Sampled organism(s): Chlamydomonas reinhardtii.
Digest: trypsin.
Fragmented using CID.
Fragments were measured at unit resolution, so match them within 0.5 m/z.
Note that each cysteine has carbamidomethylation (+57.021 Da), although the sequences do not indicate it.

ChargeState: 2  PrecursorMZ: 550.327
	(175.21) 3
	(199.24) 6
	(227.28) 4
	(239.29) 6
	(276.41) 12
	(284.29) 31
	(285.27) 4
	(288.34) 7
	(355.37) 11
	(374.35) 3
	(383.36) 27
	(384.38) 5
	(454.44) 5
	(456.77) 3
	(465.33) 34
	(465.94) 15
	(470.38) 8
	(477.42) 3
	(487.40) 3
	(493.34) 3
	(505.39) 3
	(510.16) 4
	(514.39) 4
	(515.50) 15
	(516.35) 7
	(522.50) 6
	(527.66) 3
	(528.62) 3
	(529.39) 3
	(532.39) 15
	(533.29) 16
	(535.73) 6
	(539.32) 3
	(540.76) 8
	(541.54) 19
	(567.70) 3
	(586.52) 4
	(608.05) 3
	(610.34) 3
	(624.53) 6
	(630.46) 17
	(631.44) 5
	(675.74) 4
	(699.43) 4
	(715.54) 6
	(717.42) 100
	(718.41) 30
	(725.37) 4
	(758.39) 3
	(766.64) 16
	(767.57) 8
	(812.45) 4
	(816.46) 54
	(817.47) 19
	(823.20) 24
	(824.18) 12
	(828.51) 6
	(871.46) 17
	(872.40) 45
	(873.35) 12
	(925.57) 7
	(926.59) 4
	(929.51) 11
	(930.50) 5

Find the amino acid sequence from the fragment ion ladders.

The precursor at m/z 550.327 with charge 2+ has a neutral mass of 1098.639 Da.

For the y series, read from the C-terminus and start from water plus a proton (19.018):
y1 175.21: +156.19 = R
y2 288.34: +113.13 = L/I
y4 516.35: +228.01 = a gap (could be D + L/I, or E + V, or M + P, or N + N, in either order)
y5 630.46: +114.11 = N
y6 717.42: +86.96 = S
y7 816.46: +99.04 = V
y8 929.51: +113.05 = L/I
Delta mass, final y ion to intact peptide (MH+): 170.14 = a gap (could be A + V, or G + L/I, in either order)

Reading from the N-terminal end, the b series starts at a proton (1.007):
b? 284.29: +283.28 = a gap (could be P + W, in either order)
b? 383.36: +99.07 = V
b? 470.38: +87.02 = S
b? 812.45: +342.07 = a gap (could be R + W, in either order)
b? 925.57: +113.12 = L/I
From the last b ion to the whole peptide (MH+ - H2O): 156.07 = R

These steps get as far as <170.14>LVSN<228.01>LR, leaving the gaps open. L = Leu or Ile.

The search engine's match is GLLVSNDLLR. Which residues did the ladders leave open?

GL weighs 170.106, for the gap of 170.14.
DL weighs 228.111, for the gap of 228.01.
Peptide mass: 1098.640 Da (calculated).

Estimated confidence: almost certain
Annotated peaks:
mz,ion
717.42,y6
816.46,y7
465.33,y8++
284.29,b3
718.41,y6 M+1
383.36,b4
817.47,y7 M+1
541.54,precursor-H2O++
630.46,y5
929.51,y8
355.37,a4
470.38,b5
516.35,y4
288.34,y2
925.57,b9
930.50,y8 M+1
631.44,y5 M+1
812.45,b8
926.59,b9 M+1
175.21,y1